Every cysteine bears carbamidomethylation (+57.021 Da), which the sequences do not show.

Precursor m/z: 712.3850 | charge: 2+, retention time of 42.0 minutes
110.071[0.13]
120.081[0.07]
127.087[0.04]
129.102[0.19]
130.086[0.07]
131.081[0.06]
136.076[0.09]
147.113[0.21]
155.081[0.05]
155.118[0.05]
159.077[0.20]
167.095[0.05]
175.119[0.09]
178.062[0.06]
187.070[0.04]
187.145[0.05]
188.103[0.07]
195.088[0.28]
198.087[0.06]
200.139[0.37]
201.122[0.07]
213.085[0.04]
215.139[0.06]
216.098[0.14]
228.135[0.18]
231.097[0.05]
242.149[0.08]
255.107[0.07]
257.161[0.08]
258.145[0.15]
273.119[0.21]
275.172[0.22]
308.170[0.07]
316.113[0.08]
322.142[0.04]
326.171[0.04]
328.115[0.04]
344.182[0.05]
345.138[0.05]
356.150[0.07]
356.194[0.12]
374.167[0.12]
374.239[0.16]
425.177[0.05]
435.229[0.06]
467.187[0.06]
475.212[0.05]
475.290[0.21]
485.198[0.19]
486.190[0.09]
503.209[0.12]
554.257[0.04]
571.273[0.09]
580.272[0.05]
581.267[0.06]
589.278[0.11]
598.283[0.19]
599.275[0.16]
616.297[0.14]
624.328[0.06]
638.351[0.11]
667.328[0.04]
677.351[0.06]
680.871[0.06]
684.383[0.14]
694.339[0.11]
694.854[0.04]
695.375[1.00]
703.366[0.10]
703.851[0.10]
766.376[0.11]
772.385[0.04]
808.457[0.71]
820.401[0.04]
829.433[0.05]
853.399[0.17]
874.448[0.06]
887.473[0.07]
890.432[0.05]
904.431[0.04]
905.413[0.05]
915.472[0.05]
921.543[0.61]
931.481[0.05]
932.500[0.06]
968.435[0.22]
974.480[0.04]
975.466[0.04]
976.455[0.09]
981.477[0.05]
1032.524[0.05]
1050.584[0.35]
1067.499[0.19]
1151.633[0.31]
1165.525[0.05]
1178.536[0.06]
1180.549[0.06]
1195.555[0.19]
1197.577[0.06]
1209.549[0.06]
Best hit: TGNTELLGYTVQK
Confidence in the match: highly likely
Mods: none; Theoretical neutral mass: 1422.7355 Da; Precursor mass error: +14.0 ppm; Backbone bonds with an ion: 11 of 12; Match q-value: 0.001; Species: Mus musculus; Observed mass: 1422.755 Da; Cleavage: one end was not made by the enzyme; Residues whose order the peaks leave open: T1-G2
Identified fragments: 129.102: y_1-H2O, 130.086: y_1-NH3, 131.081: a_2, 136.076: Imm-Y, 147.113: y_1, 159.077: b_2, 188.103: NT-CO internal, 198.087: NT-H2O internal, 200.139: VQ-CO internal, 201.122: TV internal, 213.085: TE-H2O internal, 216.098: NT internal, 228.135: VQ internal, 231.097: TE internal, 255.107: b_3-H2O, 257.161: y_2-H2O, 258.145: y_2-NH3, 273.119: b_3, 275.172: y_2, 322.142: GYT internal, 326.171: TEL-H2O internal, 344.182: TEL internal, 374.167: b_4, 374.239: y_3, 475.212: a_5, 475.290: y_4, 485.198: b_5-H2O, 503.209: b_5, 598.283: b_6-H2O, 616.297: b_6, 638.351: y_5, 695.375: y_6, 703.366: precursor-H2O++, 808.457: y_7, 921.543: y_8, 1050.584: y_9, 1151.633: y_10

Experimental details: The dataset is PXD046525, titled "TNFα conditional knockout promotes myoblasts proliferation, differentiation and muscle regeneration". Source organism: Mus musculus. Conditions of this sample: material: primary myoblasts; genotype: floxed control (Tnf flox); time: 2 days differentiation; extract: nuclear protein fraction. The proteins were cleaved with trypsin. Mass spectrometer: Orbitrap Exploris 480. Fragmentation method: HCD.